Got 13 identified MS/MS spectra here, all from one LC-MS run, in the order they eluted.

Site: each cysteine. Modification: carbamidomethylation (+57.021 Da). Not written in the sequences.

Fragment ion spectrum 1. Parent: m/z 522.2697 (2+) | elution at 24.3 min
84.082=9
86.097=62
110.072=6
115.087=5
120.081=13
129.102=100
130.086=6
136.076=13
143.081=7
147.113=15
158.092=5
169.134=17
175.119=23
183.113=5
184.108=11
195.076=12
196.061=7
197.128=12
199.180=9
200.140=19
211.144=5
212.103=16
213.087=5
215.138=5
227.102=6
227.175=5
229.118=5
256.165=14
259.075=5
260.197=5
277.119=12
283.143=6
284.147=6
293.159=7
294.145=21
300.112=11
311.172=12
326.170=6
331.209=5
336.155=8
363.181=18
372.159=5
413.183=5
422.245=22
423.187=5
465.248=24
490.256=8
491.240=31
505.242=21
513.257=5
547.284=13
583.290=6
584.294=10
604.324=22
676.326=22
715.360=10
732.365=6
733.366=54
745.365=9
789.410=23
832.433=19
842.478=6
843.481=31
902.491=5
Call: NPVEIQGMR
Probability: 99%
Peak labels: 175.12 y1, 363.18 y3, 491.24 y4, 604.32 y5, 733.37 y6, 832.43 y7, 465.25 y8²⁺, 212.10 b2, 311.17 b3, 158.09 y1-NH3, 715.36 y6-H2O, 195.08 b2-NH3, 293.16 b3-H2O, 294.15 b3-NH3, 423.19 b4-NH3, 184.11 a2, 326.17 internal PVE, 86.10 Imm-L/I

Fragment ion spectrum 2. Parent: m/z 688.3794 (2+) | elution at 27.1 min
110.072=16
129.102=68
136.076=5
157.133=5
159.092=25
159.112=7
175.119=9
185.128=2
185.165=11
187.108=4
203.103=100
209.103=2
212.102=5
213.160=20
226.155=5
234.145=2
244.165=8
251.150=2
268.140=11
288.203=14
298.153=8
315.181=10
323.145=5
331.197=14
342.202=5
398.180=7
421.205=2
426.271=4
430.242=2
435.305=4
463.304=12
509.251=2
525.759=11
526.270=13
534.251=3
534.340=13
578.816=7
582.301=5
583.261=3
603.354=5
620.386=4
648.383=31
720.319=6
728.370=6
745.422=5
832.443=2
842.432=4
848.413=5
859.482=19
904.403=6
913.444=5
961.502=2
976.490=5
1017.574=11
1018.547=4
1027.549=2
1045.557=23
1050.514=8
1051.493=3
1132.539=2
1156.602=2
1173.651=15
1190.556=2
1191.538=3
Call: VLIHANPNWKPS
Probability: 99%
Peak labels: 203.10 y2, 331.20 y3, 728.37 y6, 913.44 y8, 1050.51 y9, 525.76 y9²⁺, 582.30 y10²⁺, 213.16 b2, 463.30 b4, 534.34 b5, 648.38 b6, 859.48 b8, 430.24 b8²⁺, 1045.56 b9, 1173.65 b10, 1027.55 b9-H2O, 578.82 b10-NH3²⁺, 185.17 a2, 435.31 a4, 620.39 a6, 209.10 internal HA, 212.10 internal NP, 226.16 internal KP, 251.15 internal IH, 315.18 internal WK, 323.15 internal HAN, 398.18 internal PNW, 110.07 Imm-H, 159.09 Imm-W

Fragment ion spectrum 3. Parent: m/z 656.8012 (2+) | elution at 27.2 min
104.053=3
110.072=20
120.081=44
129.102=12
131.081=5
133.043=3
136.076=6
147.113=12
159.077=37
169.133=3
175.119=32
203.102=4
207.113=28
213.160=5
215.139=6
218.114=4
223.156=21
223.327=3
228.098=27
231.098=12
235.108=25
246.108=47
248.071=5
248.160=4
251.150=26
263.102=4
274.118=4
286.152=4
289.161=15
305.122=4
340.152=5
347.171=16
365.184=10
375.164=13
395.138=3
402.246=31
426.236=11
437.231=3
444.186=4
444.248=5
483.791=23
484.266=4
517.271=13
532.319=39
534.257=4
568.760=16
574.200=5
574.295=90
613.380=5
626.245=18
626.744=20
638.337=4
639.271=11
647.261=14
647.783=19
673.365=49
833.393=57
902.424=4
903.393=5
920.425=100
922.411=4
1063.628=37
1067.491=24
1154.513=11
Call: TGSFSCVGDINR
Probability: 99%
Peak labels: 175.12 y1, 289.16 y2, 402.25 y3, 517.27 y4, 574.30 y5, 673.37 y6, 833.39 y7, 920.43 y8, 1067.49 y9, 534.26 y9²⁺, 1154.51 y10, 159.08 b2, 246.11 b3, 902.42 y8-H2O, 903.39 y8-NH3, 568.76 y10-H2O²⁺, 228.10 b3-H2O, 375.16 b4-H2O, 131.08 a2, 218.11 a3, 207.11 internal SF-CO, 235.11 internal SF, 248.07 internal SC, 395.14 internal FSC, 120.08 Imm-F, 133.04 Imm-C(cam)

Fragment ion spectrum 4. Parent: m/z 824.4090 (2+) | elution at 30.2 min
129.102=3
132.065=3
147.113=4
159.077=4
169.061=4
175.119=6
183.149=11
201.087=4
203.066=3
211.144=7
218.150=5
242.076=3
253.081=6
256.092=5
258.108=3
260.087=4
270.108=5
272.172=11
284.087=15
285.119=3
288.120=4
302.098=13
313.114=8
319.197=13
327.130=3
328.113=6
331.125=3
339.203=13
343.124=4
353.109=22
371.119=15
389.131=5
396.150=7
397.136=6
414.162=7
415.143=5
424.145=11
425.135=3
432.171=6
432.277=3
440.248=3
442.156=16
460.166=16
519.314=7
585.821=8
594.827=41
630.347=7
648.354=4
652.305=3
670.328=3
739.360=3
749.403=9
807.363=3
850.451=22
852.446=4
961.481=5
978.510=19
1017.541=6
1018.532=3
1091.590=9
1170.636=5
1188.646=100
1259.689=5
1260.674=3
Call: EGDSAPLQTTESITAK
Probability: 99%
Peak labels: 147.11 y1, 218.15 y2, 319.20 y3, 432.28 y4, 519.31 y5, 648.35 y6, 749.40 y7, 850.45 y8, 978.51 y9, 1091.59 y10, 1188.65 y11, 594.83 y11²⁺, 1259.69 y12, 630.35 y12²⁺, 302.10 b3, 389.13 b4, 460.17 b5, 129.10 y1-H2O, 961.48 y9-NH3, 1170.64 y11-H2O, 585.82 y11-H2O²⁺, 169.06 b2-H2O, 284.09 b3-H2O, 371.12 b4-H2O, 442.16 b5-H2O, 159.08 a2, 432.17 a5, 183.15 internal PL-CO, 203.07 internal DS, 211.14 internal PL, 242.08 internal GDS-H2O, 260.09 internal GDS, 331.13 internal GDSA, 339.20 internal PLQ, 440.25 internal PLQT

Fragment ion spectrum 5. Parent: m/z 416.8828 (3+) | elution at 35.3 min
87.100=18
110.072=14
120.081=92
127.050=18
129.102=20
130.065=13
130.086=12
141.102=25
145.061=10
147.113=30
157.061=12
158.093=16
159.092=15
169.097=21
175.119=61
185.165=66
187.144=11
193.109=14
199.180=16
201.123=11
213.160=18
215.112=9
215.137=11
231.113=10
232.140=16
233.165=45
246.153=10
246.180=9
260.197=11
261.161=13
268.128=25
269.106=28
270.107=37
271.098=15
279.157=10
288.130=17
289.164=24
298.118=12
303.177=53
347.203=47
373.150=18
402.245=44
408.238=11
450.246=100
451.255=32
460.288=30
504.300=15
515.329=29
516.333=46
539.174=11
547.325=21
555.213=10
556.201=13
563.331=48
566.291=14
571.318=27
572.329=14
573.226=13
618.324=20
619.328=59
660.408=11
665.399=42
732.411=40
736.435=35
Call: ENNSGAILFAGR
Probability: 99%
Peak labels: 175.12 y1, 232.14 y2, 303.18 y3, 450.25 y4, 563.33 y5, 573.23 b6, 158.09 y1-NH3, 215.11 y2-NH3, 555.21 b6-H2O, 556.20 b6-NH3, 120.08 Imm-F

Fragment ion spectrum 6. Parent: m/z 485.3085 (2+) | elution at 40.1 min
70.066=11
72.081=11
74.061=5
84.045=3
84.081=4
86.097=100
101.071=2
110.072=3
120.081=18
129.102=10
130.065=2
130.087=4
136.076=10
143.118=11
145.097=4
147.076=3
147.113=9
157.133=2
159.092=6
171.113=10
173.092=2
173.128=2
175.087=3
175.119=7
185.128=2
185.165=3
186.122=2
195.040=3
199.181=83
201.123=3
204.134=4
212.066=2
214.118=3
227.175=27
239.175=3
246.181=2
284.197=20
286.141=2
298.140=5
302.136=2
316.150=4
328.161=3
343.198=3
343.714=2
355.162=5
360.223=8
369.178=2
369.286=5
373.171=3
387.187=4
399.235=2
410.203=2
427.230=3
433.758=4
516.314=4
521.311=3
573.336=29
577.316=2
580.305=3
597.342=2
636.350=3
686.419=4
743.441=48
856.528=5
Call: LLGIGGVNVK
Probability: 99%
Peak labels: 147.11 y1, 246.18 y2, 360.22 y3, 516.31 y5, 573.34 y6, 686.42 y7, 343.71 y7²⁺, 743.44 y8, 856.53 y9, 227.18 b2, 284.20 b3, 129.10 y1-H2O, 130.09 y1-NH3, 343.20 y3-NH3, 199.18 a2, 143.12 internal LG-CO, 171.11 internal LG, 186.12 internal VN-CO, 214.12 internal VN, 328.16 internal GGVN, 72.08 Imm-V, 84.08 Imm-K-NH3, 86.10 Imm-L/I

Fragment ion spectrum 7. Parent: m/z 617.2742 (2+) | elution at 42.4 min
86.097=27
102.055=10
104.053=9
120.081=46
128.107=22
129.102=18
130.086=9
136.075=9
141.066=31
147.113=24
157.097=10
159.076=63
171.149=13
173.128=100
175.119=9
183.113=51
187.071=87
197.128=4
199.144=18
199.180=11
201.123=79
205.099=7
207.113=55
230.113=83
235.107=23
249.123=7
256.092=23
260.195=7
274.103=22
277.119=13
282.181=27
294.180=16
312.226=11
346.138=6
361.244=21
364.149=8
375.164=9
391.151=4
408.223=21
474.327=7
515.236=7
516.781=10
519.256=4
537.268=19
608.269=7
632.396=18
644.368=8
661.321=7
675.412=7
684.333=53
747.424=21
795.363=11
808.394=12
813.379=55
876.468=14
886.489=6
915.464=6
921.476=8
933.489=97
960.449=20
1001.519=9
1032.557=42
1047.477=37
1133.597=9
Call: GESFEFENFK
Probability: 99%
Peak labels: 147.11 y1, 294.18 y2, 408.22 y3, 537.27 y4, 684.33 y5, 813.38 y6, 960.45 y7, 1047.48 y8, 187.07 b2, 274.10 b3, 129.10 y1-H2O, 130.09 y1-NH3, 519.26 y4-H2O, 795.36 y6-H2O, 515.24 y8-H2O²⁺, 256.09 b3-H2O, 159.08 a2, 608.27 prec-H2O²⁺, 346.14 internal ESF-H2O, 364.15 internal ESF, 102.06 Imm-E, 120.08 Imm-F

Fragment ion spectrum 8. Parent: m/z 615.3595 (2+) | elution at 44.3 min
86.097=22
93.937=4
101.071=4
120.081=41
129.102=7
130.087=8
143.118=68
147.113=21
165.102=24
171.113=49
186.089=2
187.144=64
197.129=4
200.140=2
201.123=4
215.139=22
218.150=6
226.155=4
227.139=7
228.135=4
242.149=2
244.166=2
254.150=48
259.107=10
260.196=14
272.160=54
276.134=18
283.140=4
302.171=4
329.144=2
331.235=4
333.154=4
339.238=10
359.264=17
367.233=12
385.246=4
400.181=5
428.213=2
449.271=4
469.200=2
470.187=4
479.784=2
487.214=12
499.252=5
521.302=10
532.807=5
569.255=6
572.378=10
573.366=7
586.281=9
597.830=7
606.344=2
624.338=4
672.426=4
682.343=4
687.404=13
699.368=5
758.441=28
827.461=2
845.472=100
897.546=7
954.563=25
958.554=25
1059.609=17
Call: GITLSADNVVIK
Probability: 99%
Peak labels: 147.11 y1, 260.20 y2, 359.26 y3, 572.38 y5, 687.40 y6, 758.44 y7, 845.47 y8, 958.55 y9, 479.78 y9²⁺, 1059.61 y10, 171.11 b2, 272.16 b3, 385.25 b4, 129.10 y1-H2O, 130.09 y1-NH3, 827.46 y8-H2O, 521.30 y10-H2O²⁺, 254.15 b3-H2O, 367.23 b4-H2O, 143.12 a2, 244.17 a3, 187.14 internal IT-CO, 197.13 internal IT-H2O, 201.12 internal LS, 215.14 internal IT, 302.17 internal TLS, 329.14 internal DNV, 400.18 internal ADNV, 428.21 internal DNVV, 86.10 Imm-L/I
Another precursor seems to contribute: FQGPQVLEIAK, charge 2, m/z 615.35; its peaks: 218.15 y2, 276.13 b2, 331.24 y3, 333.15 b3, 672.43 y6, 897.55 y8, 954.56 y9

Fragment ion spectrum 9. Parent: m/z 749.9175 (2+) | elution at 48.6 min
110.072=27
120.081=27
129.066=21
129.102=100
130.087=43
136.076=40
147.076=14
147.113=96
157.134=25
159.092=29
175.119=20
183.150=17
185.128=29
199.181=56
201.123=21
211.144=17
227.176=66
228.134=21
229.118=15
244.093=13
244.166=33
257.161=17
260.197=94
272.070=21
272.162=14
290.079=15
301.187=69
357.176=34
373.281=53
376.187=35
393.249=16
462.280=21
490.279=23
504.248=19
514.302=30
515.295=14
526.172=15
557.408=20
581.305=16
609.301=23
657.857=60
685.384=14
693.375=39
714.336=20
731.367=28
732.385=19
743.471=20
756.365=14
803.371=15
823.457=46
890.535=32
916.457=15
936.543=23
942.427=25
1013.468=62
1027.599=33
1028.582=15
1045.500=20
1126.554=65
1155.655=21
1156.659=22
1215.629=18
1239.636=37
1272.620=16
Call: IASAEHFADAILLK
Probability: 99%
Peak labels: 147.11 y1, 260.20 y2, 373.28 y3, 557.41 y5, 743.47 y7, 890.54 y8, 1027.60 y9, 514.30 y9²⁺, 657.86 y12²⁺, 693.38 y13²⁺, 185.13 b2, 272.16 b3, 609.30 b6, 756.37 b7, 942.43 b9, 1013.47 b10, 1126.55 b11, 1239.64 b12, 129.10 y1-H2O, 130.09 y1-NH3, 157.13 a2, 244.17 a3, 581.31 a6, 199.18 internal IL-CO, 227.18 internal IL, 110.07 Imm-H, 120.08 Imm-F

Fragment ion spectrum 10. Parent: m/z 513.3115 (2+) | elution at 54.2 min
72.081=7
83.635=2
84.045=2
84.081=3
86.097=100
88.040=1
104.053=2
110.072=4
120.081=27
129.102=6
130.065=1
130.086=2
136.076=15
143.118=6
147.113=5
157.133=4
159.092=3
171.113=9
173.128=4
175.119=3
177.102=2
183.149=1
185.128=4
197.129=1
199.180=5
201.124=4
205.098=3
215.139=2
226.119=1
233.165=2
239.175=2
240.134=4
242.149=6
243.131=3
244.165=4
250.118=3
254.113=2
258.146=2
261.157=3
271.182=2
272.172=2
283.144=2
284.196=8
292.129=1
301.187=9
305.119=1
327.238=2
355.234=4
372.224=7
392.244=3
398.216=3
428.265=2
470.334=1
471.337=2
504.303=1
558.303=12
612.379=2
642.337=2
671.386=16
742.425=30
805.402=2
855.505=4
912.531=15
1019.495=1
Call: LGIALWAGPK
Probability: 99%
Peak labels: 147.11 y1, 244.17 y2, 301.19 y3, 372.22 y4, 558.30 y5, 671.39 y6, 742.43 y7, 855.51 y8, 912.53 y9, 171.11 b2, 284.20 b3, 355.23 b4, 129.10 y1-H2O, 130.09 y1-NH3, 143.12 a2, 327.24 a4, 504.30 prec-H2O²⁺, 157.13 internal IA-CO, 185.13 internal IA, 226.12 internal AGP, 242.15 internal GIA, 84.08 Imm-K-NH3, 86.10 Imm-L/I, 159.09 Imm-W

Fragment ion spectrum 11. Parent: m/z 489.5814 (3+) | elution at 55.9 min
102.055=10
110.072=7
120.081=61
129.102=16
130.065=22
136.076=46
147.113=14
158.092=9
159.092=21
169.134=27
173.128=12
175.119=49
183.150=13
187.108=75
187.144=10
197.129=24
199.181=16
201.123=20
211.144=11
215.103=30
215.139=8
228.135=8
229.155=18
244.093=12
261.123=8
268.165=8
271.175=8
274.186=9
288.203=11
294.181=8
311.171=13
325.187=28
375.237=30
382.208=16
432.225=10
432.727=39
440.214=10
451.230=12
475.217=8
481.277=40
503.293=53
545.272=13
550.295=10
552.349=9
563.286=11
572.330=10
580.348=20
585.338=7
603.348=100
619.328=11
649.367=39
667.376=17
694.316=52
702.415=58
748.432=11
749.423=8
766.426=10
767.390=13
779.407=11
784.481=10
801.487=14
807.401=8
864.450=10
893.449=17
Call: STINFPIGGEFER
Probability: 90%
Peak labels: 175.12 y1, 451.23 y3, 694.32 y6, 807.40 y7, 563.29 b5, 158.09 y1-NH3, 545.27 b5-H2O, 102.06 Imm-E, 120.08 Imm-F
Another precursor seems to contribute: VPVANVSVVDLTVR, charge 3, m/z 489.96; its peaks: 197.13 b2, 274.19 y2, 375.24 y3, 481.28 b5, 580.35 b6, 603.35 y5, 667.38 b7, 702.42 y6, 801.49 y7

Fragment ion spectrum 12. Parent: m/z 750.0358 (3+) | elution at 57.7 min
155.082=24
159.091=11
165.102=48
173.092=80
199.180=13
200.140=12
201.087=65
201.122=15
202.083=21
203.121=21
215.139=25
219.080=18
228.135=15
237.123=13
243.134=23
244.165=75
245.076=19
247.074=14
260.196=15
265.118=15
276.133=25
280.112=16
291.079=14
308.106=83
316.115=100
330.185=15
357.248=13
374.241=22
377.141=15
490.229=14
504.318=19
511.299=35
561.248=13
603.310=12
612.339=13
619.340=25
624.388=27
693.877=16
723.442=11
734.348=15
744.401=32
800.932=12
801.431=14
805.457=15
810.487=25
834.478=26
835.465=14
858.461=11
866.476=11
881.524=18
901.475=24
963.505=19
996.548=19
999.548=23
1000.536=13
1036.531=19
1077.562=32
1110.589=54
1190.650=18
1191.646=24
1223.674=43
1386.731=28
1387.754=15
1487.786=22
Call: AEDMSNLTYLNDASVLHNLK
Probability: 99%
Peak labels: 260.20 y2, 374.24 y3, 511.30 y4, 624.39 y5, 723.44 y6, 810.49 y7, 881.52 y8, 996.55 y9, 1110.59 y10, 1223.67 y11, 612.34 y11²⁺, 1386.73 y12, 693.88 y12²⁺, 1487.79 y13, 744.40 y13²⁺, 800.93 y14²⁺, 901.48 y16²⁺, 201.09 b2, 316.12 b3, 173.09 a2, 200.14 internal NL-CO, 202.08 internal SN, 215.14 internal LT, 219.08 internal MS, 228.14 internal NL, 237.12 internal TY-CO, 245.08 internal ED, 247.07 internal DM, 265.12 internal TY, 801.43 y14²⁺ M+1

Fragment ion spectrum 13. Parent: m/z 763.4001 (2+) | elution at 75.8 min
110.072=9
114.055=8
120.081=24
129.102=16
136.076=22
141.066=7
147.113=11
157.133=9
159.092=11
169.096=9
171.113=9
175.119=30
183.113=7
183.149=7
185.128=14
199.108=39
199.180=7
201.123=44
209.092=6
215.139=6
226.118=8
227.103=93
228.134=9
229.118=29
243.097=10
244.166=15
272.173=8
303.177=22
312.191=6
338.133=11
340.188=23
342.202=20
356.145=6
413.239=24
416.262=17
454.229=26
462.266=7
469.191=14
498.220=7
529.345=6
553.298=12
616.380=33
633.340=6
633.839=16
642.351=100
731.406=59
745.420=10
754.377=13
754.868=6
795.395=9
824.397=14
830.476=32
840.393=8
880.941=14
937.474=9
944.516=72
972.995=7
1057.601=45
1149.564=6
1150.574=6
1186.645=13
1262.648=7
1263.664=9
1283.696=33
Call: (ac)-AEPELNVDSLIQR
Probability: 99%
Peak labels: 175.12 y1, 303.18 y2, 416.26 y3, 529.35 y4, 616.38 y5, 731.41 y6, 830.48 y7, 944.52 y8, 1057.60 y9, 1186.65 y10, 1283.70 y11, 642.35 y11²⁺, 114.06 b1, 243.10 b2, 469.19 b4, 795.40 b7, 633.34 y11-H2O²⁺, 633.84 y11-NH3²⁺, 183.11 internal SL-H2O, 199.11 internal EP-CO, 201.12 internal SL, 209.09 internal EP-H2O, 227.10 internal EP, 228.13 internal LN, 338.13 internal EPE-H2O, 340.19 internal PEL, 356.15 internal EPE, 454.23 internal PELN, 553.30 internal PELNV

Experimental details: The specimen is from Psylliodes chrysocephalus. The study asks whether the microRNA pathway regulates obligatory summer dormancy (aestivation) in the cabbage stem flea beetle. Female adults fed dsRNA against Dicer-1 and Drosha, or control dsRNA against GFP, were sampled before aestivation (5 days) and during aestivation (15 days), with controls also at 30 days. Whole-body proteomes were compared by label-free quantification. Cleavage enzyme: trypsin. MS2 spectra: HCD, acquired on Q Exactive.